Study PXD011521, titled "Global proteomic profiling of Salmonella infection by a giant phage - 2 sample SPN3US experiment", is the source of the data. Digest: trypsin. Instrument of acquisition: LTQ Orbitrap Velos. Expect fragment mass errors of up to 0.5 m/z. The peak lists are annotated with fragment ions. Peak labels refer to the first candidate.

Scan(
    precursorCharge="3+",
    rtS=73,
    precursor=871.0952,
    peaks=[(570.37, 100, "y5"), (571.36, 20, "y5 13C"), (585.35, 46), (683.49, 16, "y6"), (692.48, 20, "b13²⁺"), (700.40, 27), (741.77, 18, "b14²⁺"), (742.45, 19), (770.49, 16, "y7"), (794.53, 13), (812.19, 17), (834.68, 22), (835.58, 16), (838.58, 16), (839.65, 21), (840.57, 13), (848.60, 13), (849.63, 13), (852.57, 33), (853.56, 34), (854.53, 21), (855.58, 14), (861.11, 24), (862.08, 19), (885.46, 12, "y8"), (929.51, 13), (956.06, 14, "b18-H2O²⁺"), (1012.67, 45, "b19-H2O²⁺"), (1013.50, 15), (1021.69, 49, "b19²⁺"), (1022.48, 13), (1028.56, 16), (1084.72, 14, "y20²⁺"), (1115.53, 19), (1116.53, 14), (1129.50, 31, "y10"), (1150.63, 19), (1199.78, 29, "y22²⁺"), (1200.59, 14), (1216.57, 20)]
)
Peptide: NVVMITAQNHGFAVDEDSLPANLR (good, 90%)
Modified residues: none; Elemental formula: C112H179N33O37S; Calculated monoisotopic mass: 2610.2860 Da; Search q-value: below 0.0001; Neutral mass: 2610.264 Da